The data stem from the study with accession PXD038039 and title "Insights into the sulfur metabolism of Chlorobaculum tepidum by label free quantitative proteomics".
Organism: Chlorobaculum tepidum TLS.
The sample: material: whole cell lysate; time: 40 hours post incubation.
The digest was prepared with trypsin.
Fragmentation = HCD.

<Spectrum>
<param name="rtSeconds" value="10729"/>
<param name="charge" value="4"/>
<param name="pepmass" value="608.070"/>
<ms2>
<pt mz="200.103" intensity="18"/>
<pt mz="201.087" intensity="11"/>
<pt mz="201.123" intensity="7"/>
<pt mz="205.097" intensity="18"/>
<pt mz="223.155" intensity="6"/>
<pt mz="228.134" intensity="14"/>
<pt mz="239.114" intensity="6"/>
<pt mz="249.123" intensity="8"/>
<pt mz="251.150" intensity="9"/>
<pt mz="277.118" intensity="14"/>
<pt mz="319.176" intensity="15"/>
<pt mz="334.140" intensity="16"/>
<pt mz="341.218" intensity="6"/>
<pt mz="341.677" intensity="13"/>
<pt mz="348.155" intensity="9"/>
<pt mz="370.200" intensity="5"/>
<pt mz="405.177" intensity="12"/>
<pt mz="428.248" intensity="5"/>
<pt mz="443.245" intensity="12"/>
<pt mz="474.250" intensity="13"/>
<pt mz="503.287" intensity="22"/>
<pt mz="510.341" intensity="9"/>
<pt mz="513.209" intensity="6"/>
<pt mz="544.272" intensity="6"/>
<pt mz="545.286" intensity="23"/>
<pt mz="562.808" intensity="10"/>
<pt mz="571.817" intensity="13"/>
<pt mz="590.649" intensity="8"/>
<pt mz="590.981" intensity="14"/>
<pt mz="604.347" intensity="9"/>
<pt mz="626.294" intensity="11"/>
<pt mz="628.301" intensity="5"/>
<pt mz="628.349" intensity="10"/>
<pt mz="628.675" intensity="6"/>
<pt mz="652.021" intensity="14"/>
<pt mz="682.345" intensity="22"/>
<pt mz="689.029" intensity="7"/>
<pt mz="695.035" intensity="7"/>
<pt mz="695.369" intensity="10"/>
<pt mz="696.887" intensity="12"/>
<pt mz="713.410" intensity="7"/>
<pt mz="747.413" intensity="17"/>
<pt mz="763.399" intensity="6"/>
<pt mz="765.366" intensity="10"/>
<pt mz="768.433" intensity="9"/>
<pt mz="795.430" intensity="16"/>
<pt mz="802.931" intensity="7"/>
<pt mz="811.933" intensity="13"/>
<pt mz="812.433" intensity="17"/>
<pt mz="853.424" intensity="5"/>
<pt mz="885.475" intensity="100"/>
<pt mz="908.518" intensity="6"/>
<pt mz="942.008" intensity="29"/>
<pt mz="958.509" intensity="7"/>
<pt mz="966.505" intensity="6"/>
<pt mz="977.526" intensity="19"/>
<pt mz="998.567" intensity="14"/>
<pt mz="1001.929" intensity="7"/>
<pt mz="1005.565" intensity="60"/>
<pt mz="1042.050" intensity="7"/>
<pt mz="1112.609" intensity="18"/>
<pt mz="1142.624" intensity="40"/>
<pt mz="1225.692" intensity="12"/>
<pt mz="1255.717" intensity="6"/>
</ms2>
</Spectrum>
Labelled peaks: 885.475: y15 2+ | 1005.565: y9 | 1142.624: y10 | 942.008: y16 2+ | 545.286: y5 | 503.287: y9 2+ | 682.345: y6 | 977.526: y17 2+ | 200.103: b3 | 205.097: int. GF | 747.413: y13 2+ | 812.433: y14 2+ isotope | 795.430: y7 | 334.140: int. GFE | 652.021: y17 3+ | 277.118: int. FE | 590.981: y15 3+ isotope | 474.250: y4 | 811.933: y14 2+ | 571.817: y10 2+ | 341.677: y6 2+ | 696.887: y12 2+ | 405.177: int. AGFE | 201.087: int. EA | 695.369: y18 3+ isotope | 251.150: int. HI | 348.155: int. FEA | 590.649: y15 3+ | 249.123: int. FE-CO | 1042.050: y18 2+ | 695.035: y18 3+ | 802.931: y14-H2O 2+ | 1255.717: y11 | 908.518: y8 | 223.155: int. HI-CO | 239.114: int. TH
Ranking:
  AAGFEALFETHIHPLLHAMAPR - 0.99
Chemical formula: C112H169N31O28S
Explained intensity: 72%
Cleavages seen: 16 of 21
Protein: Uncharacterized protein (CT0912, Q8KDY2)
Residues: 129-150
Protein's organism: Chlorobaculum tepidum
Stretches of unproven order: A1-G3, M19-R22
Another precursor seems to contribute: GLVQSIINLPYDHILK [z=3] - 510.341: y4 | 998.567: y8 | 1112.609: y9 | 1225.692: y10